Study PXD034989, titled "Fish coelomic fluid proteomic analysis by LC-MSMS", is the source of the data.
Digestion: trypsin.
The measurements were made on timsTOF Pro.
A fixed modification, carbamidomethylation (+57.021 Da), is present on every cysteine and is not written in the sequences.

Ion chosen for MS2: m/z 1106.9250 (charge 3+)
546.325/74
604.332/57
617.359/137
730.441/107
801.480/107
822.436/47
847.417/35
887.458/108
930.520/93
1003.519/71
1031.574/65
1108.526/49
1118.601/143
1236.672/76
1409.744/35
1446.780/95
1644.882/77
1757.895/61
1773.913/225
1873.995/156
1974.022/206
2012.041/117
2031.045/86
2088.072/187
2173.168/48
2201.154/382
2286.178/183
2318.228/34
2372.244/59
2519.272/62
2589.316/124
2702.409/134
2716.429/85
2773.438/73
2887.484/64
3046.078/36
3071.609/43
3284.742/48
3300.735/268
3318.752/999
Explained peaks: [(546.325, "y5"), (604.332, "b5"), (617.359, "y6"), (730.441, "y7"), (801.480, "y8"), (847.417, "b7"), (887.458, "b15(2+)"), (930.520, "y9"), (1003.519, "b8"), (1031.574, "y10"), (1118.601, "y11"), (1236.672, "y24(2+)"), (1446.780, "y15"), (1644.882, "b14"), (1773.913, "b15"), (1974.022, "b17"), (2031.045, "b18"), (2088.072, "b19"), (2173.168, "a20"), (2201.154, "b20"), (2589.316, "b24"), (2702.409, "b25"), (2773.438, "b26"), (2887.484, "b27"), (3071.609, "b29"), (3318.752, "prec")]
Proposed sequence: IDVYINERPGINFLEVTGGLSTEALANAITK
Estimated probability: 99%
Other candidates: -
Theoretical neutral mass: 3317.7507 Da
Precursor mass error: +0.7 ppm
Bonds covered: 18 of 30
Residues the ladder does not order: I1-I5, N6-E7, P9-L14, A28-I29, T30-K31